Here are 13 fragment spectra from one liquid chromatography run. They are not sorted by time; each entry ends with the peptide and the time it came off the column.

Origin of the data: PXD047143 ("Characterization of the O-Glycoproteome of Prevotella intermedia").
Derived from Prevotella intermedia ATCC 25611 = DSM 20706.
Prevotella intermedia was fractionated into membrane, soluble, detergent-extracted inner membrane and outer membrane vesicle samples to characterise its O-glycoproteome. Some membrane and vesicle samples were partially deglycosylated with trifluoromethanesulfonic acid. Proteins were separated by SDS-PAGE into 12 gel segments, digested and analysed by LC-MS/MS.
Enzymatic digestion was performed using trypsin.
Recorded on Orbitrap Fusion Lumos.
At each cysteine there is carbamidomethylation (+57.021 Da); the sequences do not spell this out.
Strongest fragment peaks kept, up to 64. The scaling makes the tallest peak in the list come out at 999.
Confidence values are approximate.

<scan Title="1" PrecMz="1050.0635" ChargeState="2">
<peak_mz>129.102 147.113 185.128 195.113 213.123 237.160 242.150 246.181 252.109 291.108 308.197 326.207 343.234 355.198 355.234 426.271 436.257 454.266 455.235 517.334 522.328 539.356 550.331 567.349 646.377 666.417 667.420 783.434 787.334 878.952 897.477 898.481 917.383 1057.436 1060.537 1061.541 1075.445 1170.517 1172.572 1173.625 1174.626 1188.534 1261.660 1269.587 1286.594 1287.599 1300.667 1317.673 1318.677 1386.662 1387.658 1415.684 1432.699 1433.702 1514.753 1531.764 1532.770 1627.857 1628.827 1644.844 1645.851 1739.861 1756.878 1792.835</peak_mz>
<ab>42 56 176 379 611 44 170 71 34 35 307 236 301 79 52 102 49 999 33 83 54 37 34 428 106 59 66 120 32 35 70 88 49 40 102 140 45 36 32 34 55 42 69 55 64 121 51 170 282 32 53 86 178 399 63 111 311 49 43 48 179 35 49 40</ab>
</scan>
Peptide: VNLQLVDGSIYNHEGTIVK, probability 99%
Interpreted peaks: 1432.699 [y13], 1317.673 [y12], 783.434 [y7], 1531.764 [y14], 646.377 [y6], 1060.537 [y9], 1415.684 [y13-NH3], 517.334 [y5], 246.181 [y2], 897.477 [y8], 667.420 [b6], 1514.753 [y14-NH3], 147.113 [y1], 1300.667 [y12-NH3], 1644.844 [y15], 129.102 [y1-H2O], 1173.625 [y10], 550.331 [b5-H2O]
Elution time: 46.4 minutes

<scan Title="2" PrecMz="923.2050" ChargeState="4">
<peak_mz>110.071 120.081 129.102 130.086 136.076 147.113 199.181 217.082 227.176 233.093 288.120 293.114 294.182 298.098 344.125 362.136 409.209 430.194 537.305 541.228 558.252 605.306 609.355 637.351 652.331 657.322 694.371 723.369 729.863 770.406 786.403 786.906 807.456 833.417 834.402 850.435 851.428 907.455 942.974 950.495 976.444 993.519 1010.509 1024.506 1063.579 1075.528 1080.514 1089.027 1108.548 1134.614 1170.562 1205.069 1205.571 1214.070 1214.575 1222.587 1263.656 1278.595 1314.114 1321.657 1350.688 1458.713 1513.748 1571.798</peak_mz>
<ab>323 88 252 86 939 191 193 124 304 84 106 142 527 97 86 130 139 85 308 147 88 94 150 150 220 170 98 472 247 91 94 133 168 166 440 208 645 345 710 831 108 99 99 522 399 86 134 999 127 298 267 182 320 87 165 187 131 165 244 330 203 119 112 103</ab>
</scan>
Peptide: LLICHGIADDNVHIQNAYEYSEALVQADKDFK, probability 99%
Interpreted peaks: 1089.027 [b19^2], 136.076 [imm. Y], 950.495 [y8], 942.974 [b17^2], 851.428 [y7], 294.182 [y2], 1024.506 [b18^2], 723.369 [y6], 834.402 [y7-NH3], 1063.579 [y9], 907.455 [b16^2], 1321.657 [b12], 110.071 [imm. H], 1205.571 [b11-NH3], 537.305 [y4], 227.176 [b2], 1134.614 [y10], 1170.562 [b20^2], 129.102 [y1-H2O], 729.863 [b13^2], 1314.114 [b23^2], 652.331 [y5], 850.435 [b15^2], 1350.688 [y12], 199.181 [a2], 147.113 [y1], 1222.587 [b11], 1205.069 [b21-H2O^2], 807.456 [b7], 833.417 [y7-H2O], 1278.595 [b22^2], 1214.575 [b21^2+i], 637.351 [b5], 609.355 [a5], 293.114 [internal-YE], 409.209 [y3], 1080.514 [b19-NH3^2], 786.906 [b14^2+i], 1263.656 [y11], 1108.548 [b10], 217.082 [internal-SE], 1458.713 [b13], 1513.748 [y13], 288.120 [internal-SEA], 1571.798 [b14], 993.519 [b9], 694.371 [b6], 298.098 [internal-CH], 605.306 [b16^3], 786.403 [b14^2], 120.081 [imm. F], 1214.070 [b21^2], 130.086 [y1-NH3], 430.194 [internal-ADKD]
Elution time: 44.6 minutes

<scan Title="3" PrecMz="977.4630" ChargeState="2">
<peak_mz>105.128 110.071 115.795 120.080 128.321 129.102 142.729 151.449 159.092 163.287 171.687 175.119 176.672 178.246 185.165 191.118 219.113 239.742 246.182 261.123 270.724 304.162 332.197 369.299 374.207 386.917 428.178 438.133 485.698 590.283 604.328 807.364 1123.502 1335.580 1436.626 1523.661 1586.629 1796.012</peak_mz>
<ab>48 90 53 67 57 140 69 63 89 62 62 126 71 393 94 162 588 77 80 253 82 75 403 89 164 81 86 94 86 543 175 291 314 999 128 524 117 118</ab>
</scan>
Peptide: AFLVSTPDTNTPYNEER, probability 99%
Interpreted peaks: 1335.580 [y11], 219.113 [b2], 1523.661 [y13], 332.197 [b3], 1123.502 [y9], 807.364 [y6], 261.123 [internal-PY], 191.118 [a2], 1436.626 [y12], 175.119 [y1], 428.178 [internal-PDTN], 304.162 [y2], 120.080 [imm. F]
Elution time: 38.0 minutes

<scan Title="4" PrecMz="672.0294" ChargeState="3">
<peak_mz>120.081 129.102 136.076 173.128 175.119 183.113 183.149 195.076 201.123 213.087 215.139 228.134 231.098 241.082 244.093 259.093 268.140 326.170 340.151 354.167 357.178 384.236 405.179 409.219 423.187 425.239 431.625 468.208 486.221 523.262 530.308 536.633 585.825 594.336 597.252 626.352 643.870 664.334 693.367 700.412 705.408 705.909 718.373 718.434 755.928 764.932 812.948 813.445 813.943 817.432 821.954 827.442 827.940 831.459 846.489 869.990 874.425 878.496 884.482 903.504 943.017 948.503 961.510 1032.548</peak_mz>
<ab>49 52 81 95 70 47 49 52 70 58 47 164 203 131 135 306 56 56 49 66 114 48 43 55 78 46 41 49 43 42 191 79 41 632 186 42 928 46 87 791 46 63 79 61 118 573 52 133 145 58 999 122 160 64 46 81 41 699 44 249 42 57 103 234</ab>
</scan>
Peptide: EELNELVQRPLGLNFSR, probability 99%
Interpreted peaks: 821.954 [y14^2], 643.870 [y11^2], 700.412 [y12^2], 878.496 [y15^2], 594.336 [y10^2], 764.932 [y13^2], 259.093 [b2], 903.504 [y8], 231.098 [a2], 530.308 [y9^2], 597.252 [b5-H2O], 228.134 [internal-LN], 813.943 [y14-NH3^2+i], 244.093 [internal-NE], 813.445 [y14-NH3^2], 241.082 [b2-H2O], 755.928 [y13-H2O^2], 357.178 [internal-ELN], 693.367 [y6], 869.990 [y15-NH3^2], 175.119 [y1], 354.167 [b3-H2O], 409.219 [y3], 812.948 [y14-H2O^2], 468.208 [b4-H2O], 120.081 [imm. F], 384.236 [internal-VQR], 486.221 [b4], 523.262 [y4], 943.017 [y16^2], 585.825 [y10-NH3^2]
Elution time: 44.0 minutes

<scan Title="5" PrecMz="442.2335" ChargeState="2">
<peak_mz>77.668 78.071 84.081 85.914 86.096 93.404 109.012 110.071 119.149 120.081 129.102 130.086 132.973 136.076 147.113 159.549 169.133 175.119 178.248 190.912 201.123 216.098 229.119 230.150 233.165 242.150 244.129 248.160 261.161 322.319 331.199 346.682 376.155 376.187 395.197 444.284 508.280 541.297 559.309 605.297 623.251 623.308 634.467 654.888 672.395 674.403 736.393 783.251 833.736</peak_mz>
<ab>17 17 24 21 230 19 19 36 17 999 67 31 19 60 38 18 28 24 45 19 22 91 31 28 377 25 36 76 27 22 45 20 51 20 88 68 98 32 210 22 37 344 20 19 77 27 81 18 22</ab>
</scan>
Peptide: FLDLM[Oxidation]TK, probability 99%
Interpreted peaks: 120.081 [imm. F], 233.165 [a2], 623.308 [y5], 86.096 [imm. L/I], 559.309 [y5-CH4SO], 508.280 [y4], 395.197 [y3], 736.393 [y6], 672.395 [y6-CH4SO], 248.160 [y2], 444.284 [y4-CH4SO], 129.102 [y1-H2O], 376.155 [internal-DLM[Oxidation]], 331.199 [y3-CH4SO], 147.113 [y1], 229.119 [internal-LD], 130.086 [y1-NH3], 230.150 [y2-H2O], 261.161 [b2], 84.081 [imm. K-NH3], 201.123 [internal-LD-CO], 605.297 [y5-H2O], 376.187 [b3]
Elution time: 38.1 minutes

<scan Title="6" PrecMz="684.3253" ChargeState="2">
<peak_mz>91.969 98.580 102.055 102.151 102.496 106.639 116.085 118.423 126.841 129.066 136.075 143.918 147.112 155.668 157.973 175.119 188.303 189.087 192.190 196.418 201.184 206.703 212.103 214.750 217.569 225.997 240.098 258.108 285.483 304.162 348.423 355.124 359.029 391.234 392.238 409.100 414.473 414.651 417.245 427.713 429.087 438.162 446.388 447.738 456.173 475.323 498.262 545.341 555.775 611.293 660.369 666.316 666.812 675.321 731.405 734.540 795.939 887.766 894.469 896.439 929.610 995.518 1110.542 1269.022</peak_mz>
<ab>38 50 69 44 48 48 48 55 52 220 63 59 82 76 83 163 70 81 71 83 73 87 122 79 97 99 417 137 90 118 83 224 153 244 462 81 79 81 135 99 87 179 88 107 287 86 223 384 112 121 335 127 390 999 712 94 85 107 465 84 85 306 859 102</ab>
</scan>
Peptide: EQDTYADKLER, probability 99%
Interpreted peaks: 675.321 [prec-H2O^2], 1110.542 [y9], 731.405 [y6], 894.469 [y7], 240.098 [b2-H2O], 545.341 [y4], 660.369 [y5], 995.518 [y8], 456.173 [b4-H2O], 355.124 [b3-H2O], 498.262 [y8^2], 175.119 [y1], 258.108 [b2], 417.245 [y3], 611.293 [y10-NH3^2], 304.162 [y2], 555.775 [y9^2], 447.738 [y7^2], 102.055 [a1], 136.075 [imm. Y]
Elution time: 23.0 minutes

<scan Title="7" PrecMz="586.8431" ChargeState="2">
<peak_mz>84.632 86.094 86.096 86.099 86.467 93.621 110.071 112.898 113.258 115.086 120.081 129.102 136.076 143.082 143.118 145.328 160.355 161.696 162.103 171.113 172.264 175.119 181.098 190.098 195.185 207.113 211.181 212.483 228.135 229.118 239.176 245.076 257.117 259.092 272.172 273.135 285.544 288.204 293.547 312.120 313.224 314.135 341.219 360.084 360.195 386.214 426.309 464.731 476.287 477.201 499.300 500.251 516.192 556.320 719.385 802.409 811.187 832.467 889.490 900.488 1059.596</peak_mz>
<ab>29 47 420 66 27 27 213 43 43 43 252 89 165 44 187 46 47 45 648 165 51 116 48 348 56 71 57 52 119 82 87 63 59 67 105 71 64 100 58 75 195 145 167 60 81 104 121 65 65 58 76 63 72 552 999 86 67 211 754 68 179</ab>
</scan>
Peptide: LGLGLYGINPR, probability 99%
Interpreted peaks: 719.385 [y6], 889.490 [y8], 556.320 [y5], 86.096 [imm. L/I], 832.467 [y7], 313.224 [a4], 143.118 [a2], 1059.596 [y10], 341.219 [b4], 171.113 [b2], 136.076 [imm. Y], 228.135 [internal-IN], 175.119 [y1], 272.172 [y2], 386.214 [y3], 360.195 [y6^2], 499.300 [y4]
Elution time: 42.4 minutes

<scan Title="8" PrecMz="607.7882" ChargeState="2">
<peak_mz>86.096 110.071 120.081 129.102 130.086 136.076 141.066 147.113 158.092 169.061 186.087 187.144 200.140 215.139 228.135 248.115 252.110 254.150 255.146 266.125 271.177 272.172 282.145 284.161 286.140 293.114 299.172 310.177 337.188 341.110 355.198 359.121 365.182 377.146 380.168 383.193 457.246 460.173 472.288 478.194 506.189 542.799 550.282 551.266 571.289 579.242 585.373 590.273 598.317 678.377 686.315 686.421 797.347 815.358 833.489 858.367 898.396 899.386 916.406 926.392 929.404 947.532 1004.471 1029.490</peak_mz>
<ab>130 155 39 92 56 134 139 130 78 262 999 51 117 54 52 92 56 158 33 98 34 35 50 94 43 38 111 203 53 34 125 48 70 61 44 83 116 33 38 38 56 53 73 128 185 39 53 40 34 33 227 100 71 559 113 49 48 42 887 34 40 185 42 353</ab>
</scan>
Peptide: ANLTEDNFYK, probability 99%
Interpreted peaks: 186.087 [b2], 916.406 [y7], 815.358 [y6], 1029.490 [y8], 169.061 [b2-NH3], 686.315 [y5], 310.177 [y2], 571.289 [y4], 136.076 [imm. Y], 86.096 [imm. L/I], 147.113 [y1], 200.140 [internal-NL-CO], 457.246 [y3], 299.172 [b3], 129.102 [y1-H2O], 383.193 [b4-NH3], 158.092 [a2], 797.347 [y6-H2O], 377.146 [internal-DNF], 506.189 [internal-EDNF], 130.086 [y1-NH3], 215.139 [internal-LT], 228.135 [internal-NL], 187.144 [internal-LT-CO], 282.145 [b3-NH3], 359.121 [internal-EDN], 898.396 [y7-H2O], 899.386 [y7-NH3], 120.081 [imm. F], 341.110 [internal-EDN-H2O], 271.177 [a3]
Elution time: 29.7 minutes

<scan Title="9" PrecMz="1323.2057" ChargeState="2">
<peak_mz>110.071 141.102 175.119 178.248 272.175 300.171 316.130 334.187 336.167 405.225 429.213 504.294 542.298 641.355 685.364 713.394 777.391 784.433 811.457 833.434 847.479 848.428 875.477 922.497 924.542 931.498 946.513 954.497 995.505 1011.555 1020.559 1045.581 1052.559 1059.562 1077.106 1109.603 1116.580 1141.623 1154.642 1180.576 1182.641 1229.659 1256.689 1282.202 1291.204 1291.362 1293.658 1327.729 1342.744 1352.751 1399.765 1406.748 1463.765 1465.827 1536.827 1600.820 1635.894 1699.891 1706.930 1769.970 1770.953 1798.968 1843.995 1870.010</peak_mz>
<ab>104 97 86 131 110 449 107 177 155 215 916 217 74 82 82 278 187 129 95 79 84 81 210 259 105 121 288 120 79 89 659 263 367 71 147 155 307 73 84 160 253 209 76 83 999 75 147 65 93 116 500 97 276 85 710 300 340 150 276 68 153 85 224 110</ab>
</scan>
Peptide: IWEIPVHAVHGLLGQFAPSLGM[Oxidation]TR, probability 99%
Interpreted peaks: 1291.204 [prec-CH4SO^2], 429.213 [b3], 1536.827 [y15-CH4SO], 1020.559 [y20-CH4SO^2], 1399.765 [y14-CH4SO], 300.171 [b2], 1052.559 [y20^2], 1635.894 [y16-CH4SO], 1116.580 [y11-CH4SO], 1600.820 [y15], 946.513 [b8], 713.394 [y7-CH4SO], 1463.765 [y14], 1706.930 [y17-CH4SO], 1045.581 [b9], 922.497 [y18-CH4SO^2], 1182.641 [b10], 1843.995 [y18-CH4SO], 504.294 [internal-PVHAV], 405.225 [internal-PVHA], 875.477 [b7], 1229.659 [y12-CH4SO], 777.391 [y7], 334.187 [internal-PVH], 1180.576 [y11], 1699.891 [y16], 1293.658 [y12], 784.433 [y8-CH4SO], 931.498 [y9-CH4SO], 954.497 [y18^2], 1352.751 [b12], 272.175 [a2], 110.071 [imm. H], 1406.748 [y13], 1342.744 [y13-CH4SO], 175.119 [y1], 1465.827 [b13], 1154.642 [a10], 847.479 [a7], 641.355 [internal-PVHAVH], 848.428 [y8], 995.505 [y9], 542.298 [b4], 1059.562 [y10-CH4SO]
Elution time: 49.8 minutes

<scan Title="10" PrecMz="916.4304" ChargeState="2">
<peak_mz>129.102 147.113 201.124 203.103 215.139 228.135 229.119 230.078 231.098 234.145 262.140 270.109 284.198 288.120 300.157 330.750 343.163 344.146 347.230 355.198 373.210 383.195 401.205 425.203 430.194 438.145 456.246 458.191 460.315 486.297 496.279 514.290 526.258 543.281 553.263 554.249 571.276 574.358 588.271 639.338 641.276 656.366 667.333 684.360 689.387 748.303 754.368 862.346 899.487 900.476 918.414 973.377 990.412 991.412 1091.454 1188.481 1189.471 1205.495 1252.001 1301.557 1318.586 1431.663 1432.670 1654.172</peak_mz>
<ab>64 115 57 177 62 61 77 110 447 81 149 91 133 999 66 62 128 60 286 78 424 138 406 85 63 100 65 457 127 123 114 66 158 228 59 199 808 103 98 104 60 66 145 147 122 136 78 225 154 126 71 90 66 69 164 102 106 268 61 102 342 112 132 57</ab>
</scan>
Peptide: TEGLIINTQNCYYDK, probability 99%
Interpreted peaks: 288.120 [b3], 231.098 [b2], 373.210 [a4], 401.205 [b4], 1318.586 [y10], 1205.495 [y9], 862.346 [y6], 203.103 [a2], 1091.454 [y8], 262.140 [y2], 383.195 [b4-H2O], 748.303 [y5], 284.198 [internal-GLI], 1432.670 [y11+i], 486.297 [a5], 147.113 [y1], 496.279 [b5-H2O], 1431.663 [y11], 1188.481 [y9-NH3], 1301.557 [y10-NH3], 438.145 [internal-NCY], 588.271 [y4], 270.109 [b3-H2O], 973.377 [y7-NH3], 425.203 [y3], 991.412 [y7+i], 990.412 [y7], 300.157 [internal-EGL], 514.290 [b5], 129.102 [y1-H2O], 228.135 [internal-IN]
Elution time: 36.2 minutes

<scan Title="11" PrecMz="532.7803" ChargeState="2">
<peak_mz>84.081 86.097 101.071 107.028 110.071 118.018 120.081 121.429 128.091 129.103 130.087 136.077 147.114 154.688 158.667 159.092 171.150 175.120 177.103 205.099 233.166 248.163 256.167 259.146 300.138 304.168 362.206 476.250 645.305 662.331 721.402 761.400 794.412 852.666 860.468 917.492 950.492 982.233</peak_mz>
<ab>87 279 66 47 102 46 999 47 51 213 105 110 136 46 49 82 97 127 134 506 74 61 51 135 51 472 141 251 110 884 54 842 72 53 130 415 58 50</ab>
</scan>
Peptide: FGVVWNNTK, probability 99%
Interpreted peaks: 120.081 [imm. F], 662.331 [y5], 761.400 [y6], 205.099 [b2], 304.168 [b3], 917.492 [y8], 476.250 [y4], 129.103 [y1-H2O], 362.206 [y3], 147.114 [y1], 177.103 [a2], 860.468 [y7], 645.305 [y5-NH3], 130.087 [y1-NH3], 84.081 [imm. K-NH3], 159.092 [imm. W], 248.163 [y2], 256.167 [internal-GVV]
Elution time: 33.0 minutes

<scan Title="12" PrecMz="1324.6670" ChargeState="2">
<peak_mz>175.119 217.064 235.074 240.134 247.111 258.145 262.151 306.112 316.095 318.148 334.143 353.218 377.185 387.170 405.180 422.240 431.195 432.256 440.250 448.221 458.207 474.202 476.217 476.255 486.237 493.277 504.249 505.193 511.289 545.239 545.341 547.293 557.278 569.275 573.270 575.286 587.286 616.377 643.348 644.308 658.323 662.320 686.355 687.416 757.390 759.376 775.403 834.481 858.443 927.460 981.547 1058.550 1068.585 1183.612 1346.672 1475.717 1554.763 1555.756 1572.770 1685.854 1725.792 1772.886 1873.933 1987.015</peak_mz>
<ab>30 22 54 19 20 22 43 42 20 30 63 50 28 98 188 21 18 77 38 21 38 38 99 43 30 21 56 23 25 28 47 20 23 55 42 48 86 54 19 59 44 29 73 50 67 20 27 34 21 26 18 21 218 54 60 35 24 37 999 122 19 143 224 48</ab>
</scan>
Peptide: VASM[Oxidation]VASITSLPEYDSFFAALGISR, probability 99%
Interpreted peaks: 1572.770 [y14], 1873.933 [y17], 1068.585 [y10], 405.180 [b4], 1772.886 [y16], 1685.854 [y15], 387.170 [b4-H2O], 432.256 [y4], 757.390 [b8-H2O], 334.143 [internal-SM[Oxidation]V], 1346.672 [y12], 644.308 [b7-H2O], 504.249 [b5], 1183.612 [y11], 616.377 [y6], 235.074 [internal-SM[Oxidation]], 687.416 [y7], 575.286 [b6], 1987.015 [y18], 545.341 [y5], 476.255 [a5], 262.151 [y2], 306.112 [internal-ASM[Oxidation]], 440.250 [b5-CH4SO], 1555.756 [y14-NH3], 1475.717 [y13], 834.481 [y8], 486.237 [b5-H2O], 318.148 [internal-M[Oxidation]VA], 175.119 [y1], 662.320 [b7], 377.185 [a4], 775.403 [b8], 511.289 [b6-CH4SO], 1554.763 [y14-H2O], 557.278 [b6-H2O], 505.193 [internal-PEYD], 258.145 [b3], 217.064 [internal-SM[Oxidation]-H2O], 1058.550 [b11-H2O], 858.443 [b9-H2O], 547.293 [a6], 247.111 [internal-M[Oxidation]V], 240.134 [b3-H2O], 981.547 [y9]
Elution time: 61.0 minutes

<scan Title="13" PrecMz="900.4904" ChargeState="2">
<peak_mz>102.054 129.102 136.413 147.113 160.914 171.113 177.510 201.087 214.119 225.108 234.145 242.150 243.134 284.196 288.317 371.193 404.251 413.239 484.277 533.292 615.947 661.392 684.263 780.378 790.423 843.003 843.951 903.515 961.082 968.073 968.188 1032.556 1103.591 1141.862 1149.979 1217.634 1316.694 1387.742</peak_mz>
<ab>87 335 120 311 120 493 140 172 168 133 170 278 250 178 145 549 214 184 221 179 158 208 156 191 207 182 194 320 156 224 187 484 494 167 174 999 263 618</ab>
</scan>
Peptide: IGLEAVNAELEKEGLSK, probability 99%
Interpreted peaks: 1217.634 [y11], 1387.742 [y13], 371.193 [internal-GLEA], 1103.591 [y10], 171.113 [b2], 1032.556 [y9], 129.102 [y1-H2O], 903.515 [y8], 147.113 [y1], 1316.694 [y12], 243.134 [internal-LE], 484.277 [b5], 404.251 [y4], 661.392 [y6], 790.423 [y7], 843.951 [y16^2], 413.239 [b4], 533.292 [y5], 284.196 [b3], 201.087 [internal-EA], 234.145 [y2], 214.119 [internal-VN], 102.054 [imm. E]
Elution time: 40.5 minutes